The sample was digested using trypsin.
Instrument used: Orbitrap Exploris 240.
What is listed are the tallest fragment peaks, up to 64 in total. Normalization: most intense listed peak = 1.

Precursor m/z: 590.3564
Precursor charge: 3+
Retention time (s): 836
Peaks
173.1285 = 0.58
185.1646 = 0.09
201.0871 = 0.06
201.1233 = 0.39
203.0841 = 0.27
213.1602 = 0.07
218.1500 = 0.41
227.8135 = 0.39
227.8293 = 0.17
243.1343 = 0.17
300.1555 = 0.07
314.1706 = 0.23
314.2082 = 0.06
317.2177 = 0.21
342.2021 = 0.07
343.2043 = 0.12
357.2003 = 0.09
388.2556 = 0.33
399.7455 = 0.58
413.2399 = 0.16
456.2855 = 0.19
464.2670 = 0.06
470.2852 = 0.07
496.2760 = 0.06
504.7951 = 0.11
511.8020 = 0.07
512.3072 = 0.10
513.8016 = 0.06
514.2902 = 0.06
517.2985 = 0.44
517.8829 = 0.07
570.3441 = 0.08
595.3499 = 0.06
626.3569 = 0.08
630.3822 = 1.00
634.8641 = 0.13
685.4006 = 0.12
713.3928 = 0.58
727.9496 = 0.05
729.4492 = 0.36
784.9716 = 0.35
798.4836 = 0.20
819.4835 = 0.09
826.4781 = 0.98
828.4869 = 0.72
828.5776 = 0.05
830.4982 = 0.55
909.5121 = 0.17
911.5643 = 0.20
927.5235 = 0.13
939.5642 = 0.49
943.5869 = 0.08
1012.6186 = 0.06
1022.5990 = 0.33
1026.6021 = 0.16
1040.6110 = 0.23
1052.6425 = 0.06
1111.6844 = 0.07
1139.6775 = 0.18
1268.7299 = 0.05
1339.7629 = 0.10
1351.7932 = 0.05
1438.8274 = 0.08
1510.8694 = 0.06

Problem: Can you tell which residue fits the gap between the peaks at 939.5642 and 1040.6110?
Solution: The two peaks differ by 101.0468; this matches threonine (T), residue mass 101.0477.

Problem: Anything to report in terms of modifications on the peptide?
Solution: No reportable modification.

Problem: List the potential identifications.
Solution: {"ISNIRELITVLEAVAK": 0.99}

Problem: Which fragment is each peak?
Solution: 630.3822 y6, 826.4781 b7, 828.4869 y15^2, 173.1285 a2, 713.3928 b6, 830.4982 y8, 939.5642 b8, 517.2985 y5, 218.1500 y2, 201.1233 b2, 729.4492 y7, 784.9716 y14^2, 388.2556 y4, 1022.5990 b9-H2O, 314.1706 internal LEA, 1040.6110 b9, 317.2177 y3, 798.4836 a7, 911.5643 a8, 1139.6775 b10, 243.1343 internal EL, 413.2399 internal VLEA, 685.4006 a6, 819.4835 y15-H2O^2, 185.1646 internal VL-CO, 357.2003 b6^2, 943.5869 y9, 570.3441 b10^2, 1111.6844 a10, 213.1602 internal VL, 300.1555 internal EAV, 511.8020 b9-H2O^2, 342.2021 internal VLE, 470.2852 b8^2, 314.2082 internal ITV, 201.0871 internal EA, 1012.6186 a9, 727.9496 y13^2

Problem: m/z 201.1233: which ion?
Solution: The peak at m/z 201.1233 is b2: the first 2 residues (IS), charge 1+.

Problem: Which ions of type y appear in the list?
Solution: y2, y3, y4, y5, y6, y7, y8, y9, y13, y14 and y15.